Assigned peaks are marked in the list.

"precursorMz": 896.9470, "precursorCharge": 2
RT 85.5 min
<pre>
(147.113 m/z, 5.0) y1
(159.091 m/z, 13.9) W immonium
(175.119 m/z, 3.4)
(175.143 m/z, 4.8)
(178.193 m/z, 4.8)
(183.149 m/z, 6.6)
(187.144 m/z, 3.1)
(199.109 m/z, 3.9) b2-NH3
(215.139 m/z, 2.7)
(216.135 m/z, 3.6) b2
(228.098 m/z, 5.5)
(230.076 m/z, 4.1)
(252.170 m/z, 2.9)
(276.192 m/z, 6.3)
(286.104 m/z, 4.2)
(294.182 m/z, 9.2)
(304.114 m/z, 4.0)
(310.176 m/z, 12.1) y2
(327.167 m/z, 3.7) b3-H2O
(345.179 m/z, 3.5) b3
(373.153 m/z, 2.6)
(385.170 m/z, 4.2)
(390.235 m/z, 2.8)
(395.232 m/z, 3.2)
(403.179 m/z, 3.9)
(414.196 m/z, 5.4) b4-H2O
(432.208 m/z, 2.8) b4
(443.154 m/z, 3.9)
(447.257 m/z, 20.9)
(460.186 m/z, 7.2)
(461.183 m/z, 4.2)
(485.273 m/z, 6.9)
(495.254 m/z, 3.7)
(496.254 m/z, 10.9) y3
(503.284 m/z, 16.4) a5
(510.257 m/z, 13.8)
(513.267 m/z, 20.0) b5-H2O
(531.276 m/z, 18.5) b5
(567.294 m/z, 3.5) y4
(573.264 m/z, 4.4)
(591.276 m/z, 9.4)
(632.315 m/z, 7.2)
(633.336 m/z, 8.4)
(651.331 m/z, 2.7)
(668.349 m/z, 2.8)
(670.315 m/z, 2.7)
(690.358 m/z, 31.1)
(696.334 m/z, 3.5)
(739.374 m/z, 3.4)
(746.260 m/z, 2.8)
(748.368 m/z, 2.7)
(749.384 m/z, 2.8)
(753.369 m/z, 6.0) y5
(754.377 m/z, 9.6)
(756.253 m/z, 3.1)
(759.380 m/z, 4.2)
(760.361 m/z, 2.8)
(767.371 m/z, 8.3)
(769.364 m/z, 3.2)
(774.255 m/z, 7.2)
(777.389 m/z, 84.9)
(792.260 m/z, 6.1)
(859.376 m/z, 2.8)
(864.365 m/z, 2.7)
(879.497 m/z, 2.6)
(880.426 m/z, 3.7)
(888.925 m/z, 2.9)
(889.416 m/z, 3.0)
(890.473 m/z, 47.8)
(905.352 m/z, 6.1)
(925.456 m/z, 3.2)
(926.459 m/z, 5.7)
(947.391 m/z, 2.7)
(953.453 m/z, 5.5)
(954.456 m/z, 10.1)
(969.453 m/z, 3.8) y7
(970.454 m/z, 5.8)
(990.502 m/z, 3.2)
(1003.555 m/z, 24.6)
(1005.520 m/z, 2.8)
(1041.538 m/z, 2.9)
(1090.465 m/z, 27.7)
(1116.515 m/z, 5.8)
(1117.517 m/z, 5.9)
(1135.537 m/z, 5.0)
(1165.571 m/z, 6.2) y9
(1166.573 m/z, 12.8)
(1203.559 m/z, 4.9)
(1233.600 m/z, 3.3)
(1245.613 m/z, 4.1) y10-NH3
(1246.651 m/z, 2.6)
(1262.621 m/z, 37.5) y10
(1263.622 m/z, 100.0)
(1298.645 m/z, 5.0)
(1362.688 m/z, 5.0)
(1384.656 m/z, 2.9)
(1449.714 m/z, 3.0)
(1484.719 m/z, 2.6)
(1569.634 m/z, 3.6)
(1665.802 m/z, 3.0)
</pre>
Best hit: KSESVPPVTDWAWYK (prob. 0.99)
Modified residues: none
Matched intensity: 21%
Cleavages seen: 11 of 14
From protein: Basigin (BSG, P35613)
Residues: 243-257
Species: Homo sapiens
Measured neutral mass: 1791.879 Da
Specificity: one end was not made by the enzyme

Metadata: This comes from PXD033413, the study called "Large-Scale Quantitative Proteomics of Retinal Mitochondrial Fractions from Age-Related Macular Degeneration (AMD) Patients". Material from Homo sapiens was analysed. Sample conditions: material: retinal pigment epithelium, organelle-enriched fraction; clinical group: early AMD (Minnesota Grading System stage 2). Digestion protease: trypsin. Run on Orbitrap Fusion Lumos.